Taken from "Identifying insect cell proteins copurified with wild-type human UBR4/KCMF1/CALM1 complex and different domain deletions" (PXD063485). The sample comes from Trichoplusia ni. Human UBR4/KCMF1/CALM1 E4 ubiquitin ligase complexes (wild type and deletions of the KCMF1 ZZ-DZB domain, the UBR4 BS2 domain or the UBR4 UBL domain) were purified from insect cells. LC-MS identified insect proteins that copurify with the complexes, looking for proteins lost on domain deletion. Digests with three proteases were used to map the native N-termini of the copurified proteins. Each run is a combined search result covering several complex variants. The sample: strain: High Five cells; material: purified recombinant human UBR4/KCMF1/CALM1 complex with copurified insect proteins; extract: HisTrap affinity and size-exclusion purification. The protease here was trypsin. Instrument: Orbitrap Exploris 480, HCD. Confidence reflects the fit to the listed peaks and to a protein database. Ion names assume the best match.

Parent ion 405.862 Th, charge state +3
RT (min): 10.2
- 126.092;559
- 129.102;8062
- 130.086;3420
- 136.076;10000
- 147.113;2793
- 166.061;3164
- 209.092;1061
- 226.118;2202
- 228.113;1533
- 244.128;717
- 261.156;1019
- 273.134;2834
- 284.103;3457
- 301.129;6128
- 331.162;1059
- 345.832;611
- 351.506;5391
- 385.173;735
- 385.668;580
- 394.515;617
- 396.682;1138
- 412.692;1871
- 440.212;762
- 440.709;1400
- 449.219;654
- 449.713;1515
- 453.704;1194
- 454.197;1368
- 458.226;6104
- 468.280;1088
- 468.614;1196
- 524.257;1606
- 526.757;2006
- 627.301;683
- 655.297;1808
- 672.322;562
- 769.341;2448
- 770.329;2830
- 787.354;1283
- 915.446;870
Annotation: 129.102 = y1-H2O | 130.086 = y1-NH3 | 136.076 = imm(Y) | 147.113 = y1 | 244.128 = y2-NH3 | 261.156 = y2 | 273.134 = a2 | 301.129 = b2 | 351.506 = y8+++ | 412.692 = b6++ | 449.219 = y7-H2O++ | 449.713 = y7-NH3++ | 458.226 = y7++ | 524.257 = int HRTE | 526.757 = y8++ | 915.446 = y7
Best match: YHHRTEMNK - 99%
Theoretical neutral mass: 1214.5615 Da | Share of listed intensity explained: 62% | Bonds covered: 5 of 8 | Observed mass: 1214.564 Da | Cleavage: one end was not made by the enzyme | Order taken from the database: H3-E6